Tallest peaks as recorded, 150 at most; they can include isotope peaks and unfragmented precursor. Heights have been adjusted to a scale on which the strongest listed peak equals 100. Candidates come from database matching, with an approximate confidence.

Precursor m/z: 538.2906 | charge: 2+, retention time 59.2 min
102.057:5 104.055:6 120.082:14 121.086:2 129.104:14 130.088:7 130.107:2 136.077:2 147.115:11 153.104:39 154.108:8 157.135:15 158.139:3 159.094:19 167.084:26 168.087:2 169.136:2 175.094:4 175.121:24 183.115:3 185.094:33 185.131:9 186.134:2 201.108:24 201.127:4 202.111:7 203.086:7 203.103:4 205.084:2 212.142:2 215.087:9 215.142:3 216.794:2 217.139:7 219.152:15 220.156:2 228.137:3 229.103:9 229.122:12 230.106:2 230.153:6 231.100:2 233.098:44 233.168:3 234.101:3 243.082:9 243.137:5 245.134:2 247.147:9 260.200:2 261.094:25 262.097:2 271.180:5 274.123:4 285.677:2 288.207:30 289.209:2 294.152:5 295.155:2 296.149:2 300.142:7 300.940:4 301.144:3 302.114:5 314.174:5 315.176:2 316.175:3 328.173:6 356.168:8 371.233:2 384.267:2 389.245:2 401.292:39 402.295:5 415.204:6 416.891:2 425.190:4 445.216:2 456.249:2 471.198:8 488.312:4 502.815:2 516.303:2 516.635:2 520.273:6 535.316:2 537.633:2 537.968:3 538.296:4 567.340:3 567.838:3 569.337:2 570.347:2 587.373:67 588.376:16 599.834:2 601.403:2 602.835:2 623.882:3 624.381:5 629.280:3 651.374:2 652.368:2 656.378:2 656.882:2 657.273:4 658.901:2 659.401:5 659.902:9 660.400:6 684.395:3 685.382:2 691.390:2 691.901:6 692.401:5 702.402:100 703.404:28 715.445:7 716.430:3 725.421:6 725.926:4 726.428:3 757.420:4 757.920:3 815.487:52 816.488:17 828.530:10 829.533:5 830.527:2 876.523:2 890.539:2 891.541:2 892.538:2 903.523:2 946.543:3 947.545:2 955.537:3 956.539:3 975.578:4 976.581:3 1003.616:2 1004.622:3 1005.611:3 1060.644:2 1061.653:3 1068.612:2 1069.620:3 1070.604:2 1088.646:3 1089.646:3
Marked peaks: 102.057 a1; 104.055 imm(M); 159.094 imm(W); 175.121 y1; 201.127 int ID-CO; 217.139 int MI-CO; 229.122 int ID; 233.098 a2; 234.101 a2+i; 243.082 b2-H2O; 245.134 int MI; 261.094 b2; 262.097 b2+i; 271.180 y2-NH3; 285.677 y4-NH3^2; 288.207 y2; 289.209 y2+i; 356.168 b3-H2O; 384.267 y3-NH3; 401.292 y3; 402.295 y3+i; 415.204 int IDW; 471.198 b4-H2O; 570.347 y4-NH3; 587.373 y4; 588.376 y4+i; 657.273 b5-H2O; 684.395 y5-H2O; 685.382 y5-NH3; 702.402 y5; 703.404 y5+i; 815.487 y6; 816.488 y6+i
Likeliest peptide: EMIDWILR
Est. probability: 0.99
PTMs: none
Molecular formula: C49H78N12O13S
Theoretical neutral mass: 1074.5532 Da
Mass error: +12.5 ppm
Intensity explained: 50%
Bonds covered: 6 of 7
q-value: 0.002

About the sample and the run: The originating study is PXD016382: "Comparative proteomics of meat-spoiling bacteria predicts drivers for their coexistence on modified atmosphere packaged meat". The sample: material: bacterial cells; medium: meat simulation medium; time: exponential growth phase. Digestion of the proteins employed trypsin. Mass spectrometer: Q Exactive HF-X. Fragmentation method: HCD.